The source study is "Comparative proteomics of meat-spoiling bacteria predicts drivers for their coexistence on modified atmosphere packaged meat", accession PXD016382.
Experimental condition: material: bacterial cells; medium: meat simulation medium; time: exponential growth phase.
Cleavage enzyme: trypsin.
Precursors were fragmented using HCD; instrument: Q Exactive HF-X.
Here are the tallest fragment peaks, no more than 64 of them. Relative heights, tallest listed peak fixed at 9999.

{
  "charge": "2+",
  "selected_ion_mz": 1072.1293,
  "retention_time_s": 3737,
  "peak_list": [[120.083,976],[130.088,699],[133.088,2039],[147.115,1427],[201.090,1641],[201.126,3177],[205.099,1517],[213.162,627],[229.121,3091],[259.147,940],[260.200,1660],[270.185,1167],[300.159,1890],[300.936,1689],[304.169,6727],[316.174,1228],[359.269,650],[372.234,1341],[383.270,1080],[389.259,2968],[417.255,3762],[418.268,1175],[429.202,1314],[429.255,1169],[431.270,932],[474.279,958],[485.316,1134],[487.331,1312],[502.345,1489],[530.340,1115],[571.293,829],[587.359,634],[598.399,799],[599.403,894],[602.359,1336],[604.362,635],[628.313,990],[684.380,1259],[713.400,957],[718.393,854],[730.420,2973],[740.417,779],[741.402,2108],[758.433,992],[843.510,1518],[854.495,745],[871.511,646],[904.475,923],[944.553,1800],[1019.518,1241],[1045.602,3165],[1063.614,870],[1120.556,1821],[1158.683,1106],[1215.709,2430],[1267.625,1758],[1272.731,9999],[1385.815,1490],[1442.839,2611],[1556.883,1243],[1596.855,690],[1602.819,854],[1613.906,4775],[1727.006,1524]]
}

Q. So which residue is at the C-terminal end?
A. K = lysine.

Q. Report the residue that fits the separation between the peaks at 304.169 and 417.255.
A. A difference of 113.086 is observed; it matches leucine or isoleucine (L/I), residue mass 113.084.

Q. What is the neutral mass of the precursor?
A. 2142.244 Da, obtained as 2 × (m/z − 1.00728).

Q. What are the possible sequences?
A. FGVILGNGIGGLTTIQDQVIK
Confidence in the match: 0.99
Also possible: none

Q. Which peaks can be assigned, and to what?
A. y_1 147.115; y_2 260.200; y_3 359.269; y_4 487.331; y_5 602.359; y_6 730.420; y_7 843.510; y_8 944.553; y_9 1045.602; y_10 1158.683; y_11 1215.709; y_12 1272.731; y_13 1385.815; y_14 1442.839; y_15 1556.883; y_16 1613.906; y_17 1727.006; b_2 205.099; b_3 304.169; b_4 417.255; b_5 530.340; b_6 587.359; b_8 758.433; b_9 871.511; y_1-NH3 130.088; b_7-NH3 684.380; b_8-H2O 740.417; b_8-NH3 741.402; b_9-NH3 854.495; a_4 389.259; a_5 502.345; precursor-NH3++ 1063.614; internal VI 213.162; internal GVI 270.185; internal GVIL 383.270; imm F 120.083

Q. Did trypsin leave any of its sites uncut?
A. There are none.

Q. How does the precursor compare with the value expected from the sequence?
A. Error in ppm: +18.3 (calculated m/z 1072.1097).

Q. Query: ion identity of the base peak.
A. At m/z 1272.731: y_12, corresponding to the last 12 residues (GGLTTIQDQVIK), charge 1+.